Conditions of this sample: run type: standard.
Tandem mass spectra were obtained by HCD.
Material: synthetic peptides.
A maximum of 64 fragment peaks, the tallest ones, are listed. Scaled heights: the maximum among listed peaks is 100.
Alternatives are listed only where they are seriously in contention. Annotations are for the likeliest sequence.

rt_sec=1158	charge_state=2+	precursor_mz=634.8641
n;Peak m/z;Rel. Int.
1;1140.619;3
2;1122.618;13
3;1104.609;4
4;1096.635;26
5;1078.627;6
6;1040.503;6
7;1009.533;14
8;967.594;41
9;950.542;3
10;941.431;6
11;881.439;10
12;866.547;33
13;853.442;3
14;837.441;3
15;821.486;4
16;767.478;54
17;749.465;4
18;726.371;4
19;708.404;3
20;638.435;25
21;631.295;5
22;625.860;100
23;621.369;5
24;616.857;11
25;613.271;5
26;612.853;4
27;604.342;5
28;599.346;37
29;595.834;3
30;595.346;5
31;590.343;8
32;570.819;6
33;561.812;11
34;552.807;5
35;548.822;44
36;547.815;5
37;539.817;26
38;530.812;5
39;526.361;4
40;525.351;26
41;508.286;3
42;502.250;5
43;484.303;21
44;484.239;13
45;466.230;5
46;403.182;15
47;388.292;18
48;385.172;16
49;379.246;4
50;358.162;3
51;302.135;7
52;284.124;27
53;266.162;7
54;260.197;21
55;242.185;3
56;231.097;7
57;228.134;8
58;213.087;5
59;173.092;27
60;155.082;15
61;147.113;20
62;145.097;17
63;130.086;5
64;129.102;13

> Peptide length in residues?
The peptide is 11 residues long.

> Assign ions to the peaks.
* 147.113 = y1+
* 260.197 = y2+
* 388.292 = y3+
* 525.351 = y4+
* 638.435 = y5+
* 767.478 = y6+
* 866.547 = y7+
* 967.594 = y8+
* 484.303 = y8++
* 1096.635 = y9+
* 548.822 = y9++
* 599.346 = y10++
* 173.092 = b2+
* 302.135 = b3+
* 403.182 = b4+
* 502.250 = b5+
* 631.295 = b6+
* 881.439 = b8+
* 1009.533 = b9+
* 1122.618 = b10+
* 561.812 = b10++
* 129.102 = y1-H2O+
* 130.086 = y1-NH3+
* 242.185 = y2-H2O+
* 749.465 = y6-H2O+
* 1078.627 = y9-H2O+
* 539.817 = y9-H2O++
* 590.343 = y10-H2O++
* 155.082 = b2-H2O+
* 284.124 = b3-H2O+
* 385.172 = b4-H2O+
* 484.239 = b5-H2O+
* 726.371 = b7-H2O+
* 1104.609 = b10-H2O+
* 552.807 = b10-H2O++
* 145.097 = a2+
* 853.442 = a8+
* 625.860 = prec-H2O++
* 213.087 = int(TE-H2O)
* 231.097 = int(TE)
* 266.162 = int(HK)
* 379.246 = int(LHK)
* 508.286 = int(ELHK)

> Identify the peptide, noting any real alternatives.
ATETVELHKLK
Estimated confidence: near certain

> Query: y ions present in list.
y1, y2, y3, y4, y5, y6, y7, y8, y9 and y10.

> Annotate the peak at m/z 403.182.
You are looking at b4+ at m/z 403.182, which corresponds to the first 4 residues (ATET), charge 1+.